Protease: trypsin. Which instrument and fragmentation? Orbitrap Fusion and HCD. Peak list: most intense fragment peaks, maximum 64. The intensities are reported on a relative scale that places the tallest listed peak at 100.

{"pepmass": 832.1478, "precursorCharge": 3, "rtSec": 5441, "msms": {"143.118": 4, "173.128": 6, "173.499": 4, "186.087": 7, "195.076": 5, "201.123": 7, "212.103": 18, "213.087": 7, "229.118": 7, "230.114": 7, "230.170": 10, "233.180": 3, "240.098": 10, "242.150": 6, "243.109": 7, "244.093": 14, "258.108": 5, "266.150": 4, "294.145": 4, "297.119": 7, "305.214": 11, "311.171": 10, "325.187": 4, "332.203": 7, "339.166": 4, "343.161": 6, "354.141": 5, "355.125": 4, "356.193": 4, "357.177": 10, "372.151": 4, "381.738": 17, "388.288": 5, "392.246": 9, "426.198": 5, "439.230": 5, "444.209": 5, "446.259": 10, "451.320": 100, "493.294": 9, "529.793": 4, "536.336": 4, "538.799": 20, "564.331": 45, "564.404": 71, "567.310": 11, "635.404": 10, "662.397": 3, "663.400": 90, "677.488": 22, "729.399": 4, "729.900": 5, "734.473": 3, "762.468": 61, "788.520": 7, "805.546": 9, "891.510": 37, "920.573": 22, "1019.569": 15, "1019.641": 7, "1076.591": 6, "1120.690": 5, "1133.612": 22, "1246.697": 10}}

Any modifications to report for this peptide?
Yes. What should be reported: a TMTpro tag on the N-terminus and a TMTpro tag on K18.

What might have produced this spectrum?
{"(tmtpro)-STAVVEQGGIQTVDQLIK(tmtpro)": "firm"}

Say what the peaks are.
int(TV-CO) at 173.128, int(QG) at 186.087, int(TV) at 201.123, int(QT-H2O) at 212.103, int(VE) at 229.118, int(QT) at 230.114, int(EQ-H2O) at 240.098, int(IQ) at 242.150, int(QGG) at 243.109, int(DQ) at 244.093, int(EQ) at 258.108, whole tag at 305.214, int(VEQ-H2O) at 339.166, int(VDQ) at 343.161, int(QGGI) at 356.193, int(VEQ) at 357.177, int(EQGG) at 372.151, b1 at 392.246, int(QTVD) at 444.209, y1 at 451.320, b2 at 493.294, a3 at 536.336, b3 at 564.331, y2 at 564.404, a4 at 635.404, b4 at 663.400, y3 at 677.488, a5 at 734.473, b5 at 762.468, y4-NH3 at 788.520, y4 at 805.546, b6 at 891.510, y5 at 920.573, b7 at 1019.569, y6 at 1019.641, b8 at 1076.591, y7 at 1120.690, b9 at 1133.612, b10 at 1246.697

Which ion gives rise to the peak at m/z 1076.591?
m/z 1076.591, ion b8, the first 8 residues (STAVVEQG), charge 1+.

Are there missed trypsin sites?
There are none.